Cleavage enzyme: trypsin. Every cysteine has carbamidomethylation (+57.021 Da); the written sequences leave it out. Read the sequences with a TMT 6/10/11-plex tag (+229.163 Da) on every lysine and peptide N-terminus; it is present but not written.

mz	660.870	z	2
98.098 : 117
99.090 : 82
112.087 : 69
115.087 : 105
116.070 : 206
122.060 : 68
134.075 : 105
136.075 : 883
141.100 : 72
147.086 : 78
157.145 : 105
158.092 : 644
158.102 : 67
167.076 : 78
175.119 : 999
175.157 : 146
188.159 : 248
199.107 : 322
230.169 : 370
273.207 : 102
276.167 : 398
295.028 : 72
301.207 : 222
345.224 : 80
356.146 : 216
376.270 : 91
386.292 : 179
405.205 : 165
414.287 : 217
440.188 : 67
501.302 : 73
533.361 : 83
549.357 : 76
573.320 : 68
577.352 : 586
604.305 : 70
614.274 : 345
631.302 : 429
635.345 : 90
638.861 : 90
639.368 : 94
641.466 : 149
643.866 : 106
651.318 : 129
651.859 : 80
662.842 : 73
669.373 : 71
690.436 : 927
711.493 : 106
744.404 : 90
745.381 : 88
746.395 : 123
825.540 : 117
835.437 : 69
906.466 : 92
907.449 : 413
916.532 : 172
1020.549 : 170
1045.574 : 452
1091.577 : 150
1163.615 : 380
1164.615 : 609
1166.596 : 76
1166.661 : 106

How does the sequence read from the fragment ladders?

The precursor's neutral mass is 1319.725 Da, given m/z 660.870 and charge 2+.

The y ladder begins at 19.018 (water plus a proton) and is read from the C-terminus:
y1 175.119: +156.101 = R
y2 276.167: +101.048 = T
y3 405.205: +129.038 = E
y5 631.302: +226.097 = a gap (could be E + P, in either order)
y7 907.449: +276.147 = a gap (could be L/I + Y, in either order)
Intact peptide (MH+) less the final y ion: 413.28 = a gap (could be A + L/I, after taking off the terminal +229.16, in either order)

b series read N-terminus first; origin at a proton (1.007):
b1 301.207: +300.200 = A with the terminal +229.16
b2 414.287: +113.080 = L/I
b3 577.352: +163.065 = Y
b4 690.436: +113.084 = L/I
b6 916.532: +226.096 = a gap (could be E + P, in either order)
b7 1045.574: +129.042 = E
What remains between the final b ion and the whole peptide (MH+, less water)? 257.15 = a gap (could be R + T, in either order)

These steps get as far as ALYL[226.096]ETR, leaving the gaps open. Each L may be isoleucine.

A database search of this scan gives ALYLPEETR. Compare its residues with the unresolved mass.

PE accounts for the 226.096 gap (calc. 226.095).
Calculated mass 1319.729 Da; observed 1319.725 Da.

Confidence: firm, 99%
Ion assignments:
m/z 175.119: y1
m/z 690.436: b4
m/z 136.075: imm. Y
m/z 158.092: y1-NH3
m/z 577.352: b3
m/z 1045.574: b7
m/z 631.302: y5
m/z 907.449: y7
m/z 276.167: y2
m/z 230.169: tag ion
m/z 614.274: y5-NH3
m/z 301.207: b1
m/z 414.287: b2
m/z 356.146: internal PEE
m/z 386.292: a2
m/z 916.532: b6
m/z 405.205: y3
m/z 273.207: a1
m/z 651.859: parent-H2O 2+
m/z 549.357: a3
m/z 112.087: imm. R-NH3